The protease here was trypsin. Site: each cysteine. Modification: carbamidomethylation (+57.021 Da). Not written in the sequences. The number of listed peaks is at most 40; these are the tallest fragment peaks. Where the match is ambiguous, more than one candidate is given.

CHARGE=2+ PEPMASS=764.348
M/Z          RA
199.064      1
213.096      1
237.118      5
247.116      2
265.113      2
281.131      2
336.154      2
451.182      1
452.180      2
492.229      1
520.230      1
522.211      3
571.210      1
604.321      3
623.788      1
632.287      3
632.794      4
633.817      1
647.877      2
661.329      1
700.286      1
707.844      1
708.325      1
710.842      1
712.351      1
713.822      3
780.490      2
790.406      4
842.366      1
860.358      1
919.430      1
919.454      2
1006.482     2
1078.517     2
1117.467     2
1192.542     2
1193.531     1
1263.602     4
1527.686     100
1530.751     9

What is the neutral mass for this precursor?
The value is 1526.681 Da, the product of (m/z − 1.00728) and 2.

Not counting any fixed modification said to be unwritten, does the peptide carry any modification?
The answer is no.

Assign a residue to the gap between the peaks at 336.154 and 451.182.
The two peaks differ by 115.028; this matches aspartate (D), residue mass 115.027.

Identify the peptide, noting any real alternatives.
TYADASEWEEKAK (confidence 99%)

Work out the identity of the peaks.
mz,ion
604.321,y5
790.406,y6 +W
919.454,y7 +E
1006.482,y8 +S
1192.542,y10 +DA
1263.602,y11 +A
632.287,y11 2+
713.822,y12 2+ +Y
336.154,b3 +TYA
451.182,b4 +D
522.211,b5 +A
623.788,y11-NH3 2+
1527.686,prec
632.794,y11 2+ isotope